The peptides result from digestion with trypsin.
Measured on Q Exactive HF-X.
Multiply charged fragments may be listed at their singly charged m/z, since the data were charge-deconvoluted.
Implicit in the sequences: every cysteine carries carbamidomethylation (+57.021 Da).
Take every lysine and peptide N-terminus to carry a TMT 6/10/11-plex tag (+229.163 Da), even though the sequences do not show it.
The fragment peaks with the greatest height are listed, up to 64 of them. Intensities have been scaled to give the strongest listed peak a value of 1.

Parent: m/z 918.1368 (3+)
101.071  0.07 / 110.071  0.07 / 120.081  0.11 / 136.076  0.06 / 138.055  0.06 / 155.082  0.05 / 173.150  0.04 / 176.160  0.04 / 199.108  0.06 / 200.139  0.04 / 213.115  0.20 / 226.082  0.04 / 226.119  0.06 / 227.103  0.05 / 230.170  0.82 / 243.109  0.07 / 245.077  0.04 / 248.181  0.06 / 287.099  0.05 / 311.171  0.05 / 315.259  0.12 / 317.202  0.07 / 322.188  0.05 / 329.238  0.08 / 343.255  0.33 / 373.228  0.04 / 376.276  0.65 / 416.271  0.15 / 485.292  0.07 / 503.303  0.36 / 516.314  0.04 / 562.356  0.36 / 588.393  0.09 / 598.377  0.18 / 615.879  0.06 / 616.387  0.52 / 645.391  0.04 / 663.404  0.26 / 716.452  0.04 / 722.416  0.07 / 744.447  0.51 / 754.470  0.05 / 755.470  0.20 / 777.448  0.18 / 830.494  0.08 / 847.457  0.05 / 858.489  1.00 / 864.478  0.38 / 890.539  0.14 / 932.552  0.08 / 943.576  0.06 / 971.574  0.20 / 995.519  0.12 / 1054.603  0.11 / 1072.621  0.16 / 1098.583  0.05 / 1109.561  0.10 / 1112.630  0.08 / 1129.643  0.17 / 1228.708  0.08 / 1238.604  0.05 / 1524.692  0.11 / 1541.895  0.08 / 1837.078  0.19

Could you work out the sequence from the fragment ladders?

The 3+ precursor at m/z 918.1368 corresponds to a neutral mass of 2751.389 Da.

y series, C-terminal residue first, counted from water plus a proton (19.018):
y1 376.276: +357.258 = K(+229.16)
y2 562.356: +186.080 = W
y3 663.404: +101.048 = T
y4 777.448: +114.044 = N
y5 864.478: +87.030 = S
y6 995.519: +131.041 = M
y7 1109.561: +114.042 = N
y8 1238.604: +129.043 = E
y? 1524.692: +286.088 = a gap that this step does not resolve
MH+ exceeds the last y ion by 1227.70, corresponding to a gap that this step does not resolve

Reading the b ions from the N-terminus, with a proton (1.007) as the start:
b1 317.202: +316.195 = S with the terminal +229.16
b2 416.271: +99.069 = V
b3 503.303: +87.032 = S
b4 616.387: +113.084 = L/I
b5 744.447: +128.060 = Q
b6 858.489: +114.042 = N
b7 971.574: +113.085 = L/I
b8 1072.621: +101.047 = T
b9 1129.643: +57.022 = G
b10 1228.708: +99.065 = V

Putting the steps together: SVSLQNLTGV<gap 286.088>ENMSNTWK. This is not a full sequence. Leu and Ile weigh the same, so both are written L.

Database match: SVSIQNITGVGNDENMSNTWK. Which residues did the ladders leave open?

- GND: calculated 286.091, observed 286.088
The whole peptide comes to 2751.390 Da, against 2751.389 measured.

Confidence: 99%
Ion assignments: {"858.489": "b6", "230.170": "whole tag", "376.276": "y1", "616.387": "b4", "744.447": "b5", "864.478": "y5", "562.356": "y2", "503.303": "b3", "663.404": "y3", "971.574": "b7", "598.377": "b4-H2O", "777.448": "y4", "1129.643": "b9", "1072.621": "b8", "416.271": "b2", "995.519": "y6", "1054.603": "b8-H2O", "1524.692": "y11", "1109.561": "y7", "588.393": "a4", "1228.708": "b10", "830.494": "a6", "485.292": "b3-H2O", "243.109": "internal QN", "101.071": "imm. Q", "317.202": "b1", "943.576": "a7", "1238.604": "y8", "847.457": "y5-NH3", "287.099": "internal GND", "645.391": "y3-H2O", "716.452": "a5", "245.077": "internal DE"}